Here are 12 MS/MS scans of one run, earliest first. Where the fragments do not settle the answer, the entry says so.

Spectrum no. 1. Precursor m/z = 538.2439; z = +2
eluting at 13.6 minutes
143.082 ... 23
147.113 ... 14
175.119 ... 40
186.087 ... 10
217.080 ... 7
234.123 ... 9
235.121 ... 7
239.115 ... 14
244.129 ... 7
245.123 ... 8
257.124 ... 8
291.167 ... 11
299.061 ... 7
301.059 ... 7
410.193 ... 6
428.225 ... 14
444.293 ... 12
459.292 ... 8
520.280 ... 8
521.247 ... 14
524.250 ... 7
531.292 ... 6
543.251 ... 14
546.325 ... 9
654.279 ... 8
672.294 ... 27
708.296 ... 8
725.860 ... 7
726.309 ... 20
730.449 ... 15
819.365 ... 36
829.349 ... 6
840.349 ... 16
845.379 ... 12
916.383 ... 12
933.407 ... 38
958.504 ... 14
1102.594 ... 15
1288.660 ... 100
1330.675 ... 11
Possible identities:
  AANFEN[Deamidated]HSGK: 99%
Mods: deamidation on N6
Chemical formula: C45H66N14O17
Precursor mass error: +0.2 ppm
From protein: Vinculin (VCL, P18206)
Marked peaks: [(147.113, "y1"), (291.167, "y3"), (428.225, "y4"), (543.251, "y5"), (672.294, "y6"), (819.365, "y7"), (933.407, "y8"), (143.082, "b2"), (257.124, "b3"), (654.279, "y6-H2O"), (916.383, "y8-NH3"), (239.115, "b3-H2O")]

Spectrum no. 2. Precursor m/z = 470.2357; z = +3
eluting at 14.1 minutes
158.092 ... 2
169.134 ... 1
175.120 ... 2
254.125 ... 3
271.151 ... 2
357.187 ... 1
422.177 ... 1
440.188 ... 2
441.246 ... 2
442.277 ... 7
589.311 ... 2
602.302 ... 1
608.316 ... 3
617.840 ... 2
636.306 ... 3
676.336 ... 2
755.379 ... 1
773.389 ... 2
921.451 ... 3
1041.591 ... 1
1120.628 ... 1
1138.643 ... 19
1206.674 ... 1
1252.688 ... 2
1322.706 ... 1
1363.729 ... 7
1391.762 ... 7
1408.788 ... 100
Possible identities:
  ED[Dehydrated]GRPVPSGTQQR: 30%
  E[Dehydrated]DGRPVPSGTQQR: 10%
  something unlisted: 60%
Marked peaks (top candidate): [(175.120, "y1"), (589.311, "y5"), (676.336, "y6"), (773.389, "y7"), (440.188, "b4"), (636.306, "b6"), (158.092, "y1-NH3"), (755.379, "y7-H2O"), (422.177, "b4-H2O"), (608.316, "a6")]

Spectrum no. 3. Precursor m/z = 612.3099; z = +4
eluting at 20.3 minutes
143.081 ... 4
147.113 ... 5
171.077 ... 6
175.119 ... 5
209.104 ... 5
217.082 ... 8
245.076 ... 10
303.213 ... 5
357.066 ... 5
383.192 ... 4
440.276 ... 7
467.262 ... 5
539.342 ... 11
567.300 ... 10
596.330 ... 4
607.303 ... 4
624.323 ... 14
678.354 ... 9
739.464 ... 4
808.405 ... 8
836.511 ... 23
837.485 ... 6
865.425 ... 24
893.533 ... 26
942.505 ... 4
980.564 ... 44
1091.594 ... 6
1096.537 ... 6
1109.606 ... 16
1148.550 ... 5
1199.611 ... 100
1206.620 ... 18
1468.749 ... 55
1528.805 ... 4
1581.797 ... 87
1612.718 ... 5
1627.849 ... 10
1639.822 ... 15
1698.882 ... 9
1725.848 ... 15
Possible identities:
  GARGPQGPSGP[Oxidation]P[Oxidation]GVP[Oxidation]GSP[Oxidation]GSSRPGLR: 15%
  GARGPQGPSGP[Oxidation]P[Oxidation]GVP[Oxidation]GSPGSSRP[Oxidation]GLR: 15%
  GARGPQGPSGP[Oxidation]P[Oxidation]GVPGSP[Oxidation]GSSRP[Oxidation]GLR: 10%
  something unlisted: 60%
Marked peaks (top candidate): [(175.119, "y1"), (942.505, "y9"), (1199.611, "y12"), (678.354, "y14++"), (1468.749, "y15"), (1581.797, "y16"), (1725.848, "y18"), (567.300, "b6"), (624.323, "b7"), (808.405, "b9"), (865.425, "b10"), (1148.550, "b13"), (596.330, "a7"), (143.081, "GP[Oxidation]-CO internal"), (171.077, "GP[Oxidation] internal"), (383.192, "P[Oxidation]P[Oxidation]GV internal")]

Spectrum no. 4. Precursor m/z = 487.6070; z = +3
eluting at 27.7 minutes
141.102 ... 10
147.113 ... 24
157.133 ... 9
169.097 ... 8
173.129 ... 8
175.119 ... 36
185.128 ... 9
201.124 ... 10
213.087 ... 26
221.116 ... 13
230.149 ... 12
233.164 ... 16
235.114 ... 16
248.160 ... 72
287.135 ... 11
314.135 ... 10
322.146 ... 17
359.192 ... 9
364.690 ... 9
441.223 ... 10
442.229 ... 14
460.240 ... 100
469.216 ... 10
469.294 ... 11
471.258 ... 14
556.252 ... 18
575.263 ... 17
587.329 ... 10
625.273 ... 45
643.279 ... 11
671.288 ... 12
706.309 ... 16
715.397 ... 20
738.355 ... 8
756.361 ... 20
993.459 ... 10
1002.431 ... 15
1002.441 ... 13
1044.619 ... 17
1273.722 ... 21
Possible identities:
  STVEGIQASVK[Methyl]TAR: 35%
  something unlisted: 65%
Marked peaks: [(175.119, "y1"), (1044.619, "y10"), (587.329, "y11++")]

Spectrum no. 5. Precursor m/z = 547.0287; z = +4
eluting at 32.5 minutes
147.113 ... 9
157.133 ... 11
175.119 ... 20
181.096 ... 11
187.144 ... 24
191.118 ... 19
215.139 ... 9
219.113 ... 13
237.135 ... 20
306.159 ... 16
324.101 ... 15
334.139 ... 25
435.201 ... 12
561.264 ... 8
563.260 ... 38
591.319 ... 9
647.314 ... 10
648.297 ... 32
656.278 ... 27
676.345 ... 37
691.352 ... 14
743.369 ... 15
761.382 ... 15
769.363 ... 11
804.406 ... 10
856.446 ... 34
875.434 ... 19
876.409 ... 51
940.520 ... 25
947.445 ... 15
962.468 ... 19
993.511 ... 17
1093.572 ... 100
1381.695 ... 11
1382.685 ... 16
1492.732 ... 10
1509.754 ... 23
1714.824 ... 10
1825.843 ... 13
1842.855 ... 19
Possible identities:
  KTLEEEAK[Methyl]THEAQIQEMR: 35%
  K[Methyl]TLEEEAKTHEAQIQEMR: 35%
  KTLE[Methyl]EEAKTHEAQIQEMR: 5%
  KTLEE[Methyl]EAKTHEAQIQEMR: 5%
  something unlisted: 20%
Marked peaks (top candidate): [(175.119, "y1"), (306.159, "y2"), (435.201, "y3"), (563.260, "y4"), (676.345, "y5"), (804.406, "y6"), (875.434, "y7"), (1842.855, "y15"), (1381.695, "b12"), (691.352, "b12++"), (1509.754, "b13"), (1825.843, "y15-NH3"), (647.314, "b11-NH3++"), (1492.732, "b13-NH3")]

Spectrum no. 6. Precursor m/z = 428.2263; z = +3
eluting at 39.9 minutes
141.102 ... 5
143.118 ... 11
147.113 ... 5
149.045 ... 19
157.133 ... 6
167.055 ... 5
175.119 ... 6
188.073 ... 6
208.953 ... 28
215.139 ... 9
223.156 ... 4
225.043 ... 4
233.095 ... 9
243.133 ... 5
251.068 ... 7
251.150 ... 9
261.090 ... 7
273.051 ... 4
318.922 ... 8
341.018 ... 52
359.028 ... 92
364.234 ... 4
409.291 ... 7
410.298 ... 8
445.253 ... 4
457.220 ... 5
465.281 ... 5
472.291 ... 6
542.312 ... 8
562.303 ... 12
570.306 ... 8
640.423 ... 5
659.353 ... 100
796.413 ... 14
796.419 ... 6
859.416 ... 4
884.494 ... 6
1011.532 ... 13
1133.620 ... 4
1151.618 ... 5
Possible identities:
  MEILHPGK[Methyl]C[Carbamidomethyl]LA: 85%
  something unlisted: 15%
Mods: methylation on K8 and carbamidomethylation on C9
Chemical formula: C56H95N15O15S2
Precursor mass error: -0.2 ppm
From protein: Complement component C6 (C6, P13671)
Marked peaks: [(562.303, "y5"), (659.353, "y6"), (796.413, "y7"), (1151.618, "y10"), (261.090, "b2"), (1133.620, "y10-H2O"), (233.095, "a2"), (364.234, "ILH internal"), (457.220, "PGK[Methyl]C[Carbamidomethyl] internal"), (570.306, "PGK[Methyl]C[Carbamidomethyl]L internal")]

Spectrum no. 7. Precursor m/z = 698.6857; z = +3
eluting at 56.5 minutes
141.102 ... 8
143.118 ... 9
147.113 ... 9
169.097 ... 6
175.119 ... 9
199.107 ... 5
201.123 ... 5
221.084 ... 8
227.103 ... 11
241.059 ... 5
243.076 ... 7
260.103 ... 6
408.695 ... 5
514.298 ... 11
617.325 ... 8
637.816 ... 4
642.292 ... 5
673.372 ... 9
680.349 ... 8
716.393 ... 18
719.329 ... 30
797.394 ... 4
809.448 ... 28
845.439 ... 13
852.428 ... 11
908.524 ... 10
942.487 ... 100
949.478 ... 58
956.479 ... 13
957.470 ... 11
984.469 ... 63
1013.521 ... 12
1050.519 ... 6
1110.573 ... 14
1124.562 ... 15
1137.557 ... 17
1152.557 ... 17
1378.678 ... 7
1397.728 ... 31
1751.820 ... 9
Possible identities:
  C[Pyro-carbamidomethyl]PAPPRGPPAPAPEVEELAR: 40%
  something unlisted: 60%
Marked peaks: [(175.119, "y1"), (617.325, "y5"), (716.393, "y6"), (845.439, "y7"), (942.487, "y8"), (1013.521, "y9"), (1110.573, "y10"), (719.329, "b7"), (408.695, "b8++"), (984.469, "b10"), (1152.557, "b12"), (956.479, "a10"), (1124.562, "a12"), (141.102, "PA-CO internal"), (169.097, "PA internal"), (199.107, "PE-CO internal"), (227.103, "PE internal")]

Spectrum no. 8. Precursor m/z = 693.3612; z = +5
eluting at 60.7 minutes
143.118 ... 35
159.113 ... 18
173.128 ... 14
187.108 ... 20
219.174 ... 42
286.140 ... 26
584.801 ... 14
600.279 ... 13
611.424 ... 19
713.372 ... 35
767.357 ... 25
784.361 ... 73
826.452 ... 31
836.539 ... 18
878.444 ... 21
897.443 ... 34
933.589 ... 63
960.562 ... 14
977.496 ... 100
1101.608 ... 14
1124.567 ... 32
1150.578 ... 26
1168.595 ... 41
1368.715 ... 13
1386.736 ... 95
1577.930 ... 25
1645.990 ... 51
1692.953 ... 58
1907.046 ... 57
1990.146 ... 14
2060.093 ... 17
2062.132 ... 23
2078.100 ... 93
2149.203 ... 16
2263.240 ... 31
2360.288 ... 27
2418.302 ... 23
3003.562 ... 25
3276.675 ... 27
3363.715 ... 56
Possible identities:
  VSC[Carbamidomethyl]ISSHGAFGPN[Deamidated]SAAC[Carbamidomethyl]LPSRFPKPPQPIILR: 70%
  something unlisted: 30%
Marked peaks: [(611.424, "y5"), (836.539, "y7"), (933.589, "y8"), (1645.990, "y14"), (1990.146, "y17"), (2263.240, "y20"), (2360.288, "y21"), (3003.562, "y28"), (3276.675, "y30"), (3363.715, "y31"), (187.108, "b2"), (159.113, "a2")]

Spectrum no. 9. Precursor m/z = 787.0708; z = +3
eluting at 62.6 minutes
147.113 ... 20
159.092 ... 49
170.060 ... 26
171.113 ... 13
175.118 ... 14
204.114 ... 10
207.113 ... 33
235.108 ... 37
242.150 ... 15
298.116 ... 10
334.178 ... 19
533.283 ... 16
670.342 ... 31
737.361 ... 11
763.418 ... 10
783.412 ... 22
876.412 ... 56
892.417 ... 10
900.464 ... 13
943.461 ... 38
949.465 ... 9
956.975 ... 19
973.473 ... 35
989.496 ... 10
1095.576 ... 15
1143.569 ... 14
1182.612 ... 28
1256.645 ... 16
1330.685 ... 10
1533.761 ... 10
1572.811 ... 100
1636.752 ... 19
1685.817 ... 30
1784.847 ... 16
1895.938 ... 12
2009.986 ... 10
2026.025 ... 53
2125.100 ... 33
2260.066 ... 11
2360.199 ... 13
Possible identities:
  SFVLNLGK[Methyl]DSNNLC[Carbamidomethyl]LHFNPR: 30%
  something unlisted: 70%
Marked peaks: [(175.118, "y1"), (533.283, "y4"), (670.342, "y5"), (943.461, "y7"), (1685.817, "y14"), (956.975, "y16++"), (2026.025, "y17"), (2125.100, "y18"), (235.108, "b2"), (334.178, "b3"), (1895.938, "y16-NH3"), (207.113, "a2")]

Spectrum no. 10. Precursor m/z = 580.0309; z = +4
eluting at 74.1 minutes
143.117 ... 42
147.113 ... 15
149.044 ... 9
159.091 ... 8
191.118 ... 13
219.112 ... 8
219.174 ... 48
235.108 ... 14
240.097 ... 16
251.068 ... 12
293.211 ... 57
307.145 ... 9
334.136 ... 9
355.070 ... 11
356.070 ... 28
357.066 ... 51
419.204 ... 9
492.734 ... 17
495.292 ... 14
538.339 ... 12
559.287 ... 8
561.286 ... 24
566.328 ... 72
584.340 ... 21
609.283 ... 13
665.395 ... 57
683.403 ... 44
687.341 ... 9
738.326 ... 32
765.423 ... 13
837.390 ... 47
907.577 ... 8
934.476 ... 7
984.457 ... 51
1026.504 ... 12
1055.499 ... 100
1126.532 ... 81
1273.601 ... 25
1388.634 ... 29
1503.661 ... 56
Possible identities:
  EQLK[Methyl]AVMDDFAAFVEK[Methyl]C[Carbamidomethyl]C[Carbamidomethyl]K: 85%
  something unlisted: 15%
Mods: methylation on K4, methylation on K16, carbamidomethylation on C17 and carbamidomethylation on C18
Chemical formula: C101H161N25O31S3
Precursor mass error: -0.3 ppm
From protein: Albumin (ALB, P02768)
Marked peaks: [(147.113, "y1"), (307.145, "y2"), (609.283, "y4"), (738.326, "y5"), (837.390, "y6"), (419.204, "y6++"), (984.457, "y7"), (492.734, "y7++"), (1055.499, "y8"), (1126.532, "y9"), (1273.601, "y10"), (1388.634, "y11"), (1503.661, "y12"), (687.341, "y17+++"), (584.340, "b5"), (683.403, "b6"), (240.097, "b2-H2O"), (495.292, "b4-H2O"), (566.328, "b5-H2O"), (665.395, "b6-H2O"), (1026.504, "b9-H2O"), (191.118, "FA-CO internal"), (219.112, "FA internal")]

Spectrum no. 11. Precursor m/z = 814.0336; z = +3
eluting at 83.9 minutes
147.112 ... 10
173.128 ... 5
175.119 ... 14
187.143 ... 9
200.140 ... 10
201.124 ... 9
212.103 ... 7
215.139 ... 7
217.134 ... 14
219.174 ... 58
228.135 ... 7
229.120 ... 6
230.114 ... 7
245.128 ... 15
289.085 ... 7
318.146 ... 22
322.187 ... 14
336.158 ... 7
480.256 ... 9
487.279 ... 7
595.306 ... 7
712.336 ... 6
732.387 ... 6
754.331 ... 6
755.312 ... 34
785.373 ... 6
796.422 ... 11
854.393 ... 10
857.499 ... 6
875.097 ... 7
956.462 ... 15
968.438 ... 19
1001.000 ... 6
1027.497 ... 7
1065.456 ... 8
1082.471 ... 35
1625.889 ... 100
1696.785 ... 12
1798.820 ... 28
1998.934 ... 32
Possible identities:
  FSTMPFLFC[Carbamidomethyl]NINNVC[Carbamidomethyl]N[Deamidated]FASR: 85%
  something unlisted: 15%
Mods: carbamidomethylation on C9, carbamidomethylation on C15 and deamidation on N16
Chemical formula: C108H158N28O31S3
Precursor mass error: -0.8 ppm
From protein: Collagen alpha-1(IV) chain (COL4A1, P02462)
Marked peaks: [(175.119, "y1"), (480.256, "y4"), (755.312, "y6"), (854.393, "y7"), (968.438, "y8"), (1082.471, "y9"), (336.158, "b3"), (245.128, "y2-NH3"), (1065.456, "y9-NH3"), (318.146, "b3-H2O")]

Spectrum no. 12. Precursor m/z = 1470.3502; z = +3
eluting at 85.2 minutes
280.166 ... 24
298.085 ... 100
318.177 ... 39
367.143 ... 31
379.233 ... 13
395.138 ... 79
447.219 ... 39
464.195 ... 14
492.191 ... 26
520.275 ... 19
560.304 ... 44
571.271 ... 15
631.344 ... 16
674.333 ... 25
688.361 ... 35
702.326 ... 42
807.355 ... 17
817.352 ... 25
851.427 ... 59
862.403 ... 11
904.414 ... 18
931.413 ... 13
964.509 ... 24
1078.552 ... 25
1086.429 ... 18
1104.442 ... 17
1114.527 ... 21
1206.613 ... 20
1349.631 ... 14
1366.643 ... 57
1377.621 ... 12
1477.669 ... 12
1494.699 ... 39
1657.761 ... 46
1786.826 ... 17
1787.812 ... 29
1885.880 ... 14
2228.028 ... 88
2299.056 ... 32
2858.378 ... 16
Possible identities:
  C[Pyro-carbamidomethyl]GPPPPIDNGDITSFPLSVYAPASSVEYQC[Carbamidomethyl]QNLYQLEGNK: 70%
  something unlisted: 30%
Marked peaks: [(318.177, "y3"), (447.219, "y4"), (560.304, "y5"), (688.361, "y6"), (851.427, "y7"), (964.509, "y8"), (1078.552, "y9"), (1206.613, "y10"), (1366.643, "y11"), (1494.699, "y12"), (1657.761, "y13"), (1885.880, "y15"), (2228.028, "y19"), (1114.527, "y19++"), (2299.056, "y20"), (2858.378, "y25"), (298.085, "b3"), (395.138, "b4"), (492.191, "b5"), (702.326, "b7"), (817.352, "b8"), (1477.669, "y12-NH3"), (1086.429, "b11-NH3"), (367.143, "a4"), (464.195, "a5"), (674.333, "a7"), (520.275, "PPPID internal"), (571.271, "PASSVE internal"), (631.344, "PLSVYA internal")]

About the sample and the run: In terms of species, the sample is from Homo sapiens. Sample details: material: laser-microdissected glomeruli (FFPE kidney biopsy); clinical group: C3 glomerulonephritis. Proteins were cut into peptides with trypsin.